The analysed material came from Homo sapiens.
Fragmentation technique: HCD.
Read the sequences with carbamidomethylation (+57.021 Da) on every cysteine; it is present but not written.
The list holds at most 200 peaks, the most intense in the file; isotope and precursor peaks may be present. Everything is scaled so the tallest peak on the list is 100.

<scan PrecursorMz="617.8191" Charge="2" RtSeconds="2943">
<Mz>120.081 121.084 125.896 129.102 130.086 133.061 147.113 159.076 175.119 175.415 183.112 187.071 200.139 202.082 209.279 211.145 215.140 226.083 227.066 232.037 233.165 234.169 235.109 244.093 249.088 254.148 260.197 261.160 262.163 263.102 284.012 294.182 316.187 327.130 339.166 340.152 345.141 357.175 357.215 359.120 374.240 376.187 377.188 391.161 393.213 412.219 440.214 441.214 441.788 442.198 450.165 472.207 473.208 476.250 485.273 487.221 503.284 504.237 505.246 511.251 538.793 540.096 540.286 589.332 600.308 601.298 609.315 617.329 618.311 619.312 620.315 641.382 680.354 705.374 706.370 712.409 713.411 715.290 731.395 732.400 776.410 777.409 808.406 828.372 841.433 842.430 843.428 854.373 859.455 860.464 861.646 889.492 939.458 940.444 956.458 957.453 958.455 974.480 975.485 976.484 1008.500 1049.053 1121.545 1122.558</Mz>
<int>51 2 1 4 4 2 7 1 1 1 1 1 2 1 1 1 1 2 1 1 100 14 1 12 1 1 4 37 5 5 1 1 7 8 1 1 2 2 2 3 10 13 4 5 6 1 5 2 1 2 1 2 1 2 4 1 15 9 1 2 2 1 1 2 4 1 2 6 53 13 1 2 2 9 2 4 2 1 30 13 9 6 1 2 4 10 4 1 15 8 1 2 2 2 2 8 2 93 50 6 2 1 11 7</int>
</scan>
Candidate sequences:
1) LFDQIDENLK	99%
Formula: C55H87N13O19
Error: -0.4 ppm
Share of listed intensity explained: 73%
Cleavages seen: 8 of 9
Precursor neutral mass: 1233.624 Da
Fragment matches:
imm. F	120.081
imm. F iso1	121.084
y1-H2O	129.102
y1-NH3	130.086
y1	147.113
a2	233.165
a2 iso1	234.169
internal-FD-CO	235.109
internal-DQ	244.093
y2	260.197
b2	261.160
b2 iso1	262.163
internal-FD	263.102
internal-DQI	357.175
y3-NH3	357.215
internal-DEN	359.120
y3	374.240
b3	376.187
b3 iso1	377.188
internal-FDQ	391.161
internal-DQID	472.207
internal-DQID iso1	473.208
y4-H2O	485.273
b4-NH3	487.221
y4	503.284
b5-NH3	600.308
y6	731.395
y6 iso1	732.400
y7-NH3	842.430
y7-NH3 iso1	843.428
y7	859.455
y7 iso1	860.464
y8-NH3	957.453
y8-NH3 iso1	958.455
y8	974.480
y8 iso1	975.485
y8 iso2	976.484
y9	1121.545
y9 iso1	1122.558